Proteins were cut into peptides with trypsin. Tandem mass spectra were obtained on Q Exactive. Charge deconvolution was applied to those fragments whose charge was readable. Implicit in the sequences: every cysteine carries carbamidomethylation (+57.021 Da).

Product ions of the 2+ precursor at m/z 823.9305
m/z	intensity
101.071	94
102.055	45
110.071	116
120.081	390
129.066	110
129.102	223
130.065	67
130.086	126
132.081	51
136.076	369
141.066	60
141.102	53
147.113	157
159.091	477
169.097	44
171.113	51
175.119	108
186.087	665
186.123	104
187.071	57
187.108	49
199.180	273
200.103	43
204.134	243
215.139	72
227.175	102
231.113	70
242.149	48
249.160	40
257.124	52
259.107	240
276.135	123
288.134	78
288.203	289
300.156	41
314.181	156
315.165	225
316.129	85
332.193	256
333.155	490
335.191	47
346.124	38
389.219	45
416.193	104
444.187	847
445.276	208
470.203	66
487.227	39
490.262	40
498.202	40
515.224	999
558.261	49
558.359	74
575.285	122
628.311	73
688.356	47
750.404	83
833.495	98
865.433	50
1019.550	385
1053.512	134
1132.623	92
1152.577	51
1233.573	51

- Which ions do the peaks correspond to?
  y1 at 147.113; y2 at 204.134; y3 at 332.193; y4 at 445.276; y5 at 558.359; y9 at 1019.550; b2 at 259.107; b3 at 316.129; b4 at 444.187; b5 at 515.224; b6 at 628.311; y1-H2O at 129.102; y1-NH3 at 130.086; y2-H2O at 186.123; y2-NH3 at 187.108; y3-H2O at 314.181; y3-NH3 at 315.165; b5-NH3 at 498.202; a2 at 231.113; a3 at 288.134; a4 at 416.193; a5 at 487.227; int(IG) at 171.113; int(GQ) at 186.087; int(GE) at 187.071; int(LI-CO) at 199.180; int(QA) at 200.103; int(LI) at 227.175; int(QL) at 242.149; int(GQA) at 257.124; int(FQ) at 276.135; int(IGE) at 300.156; int(FGQ) at 333.155; int(FQL) at 389.219; immonium Q at 101.071; immonium E at 102.055; immonium F at 120.081

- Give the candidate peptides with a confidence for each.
  1. [Gln->pyro-Glu]-QFGQAIGEFQLIQGK, probability 0.99

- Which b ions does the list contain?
  b2, b3, b4, b5 and b6.

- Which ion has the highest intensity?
  It is b5 at m/z 515.224: the first 5 residues (QFGQA), charge 1+.

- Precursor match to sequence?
  m/z (calc) = 823.9305; error = 0.0 ppm.

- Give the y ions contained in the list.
  y1, y2, y3, y4, y5 and y9.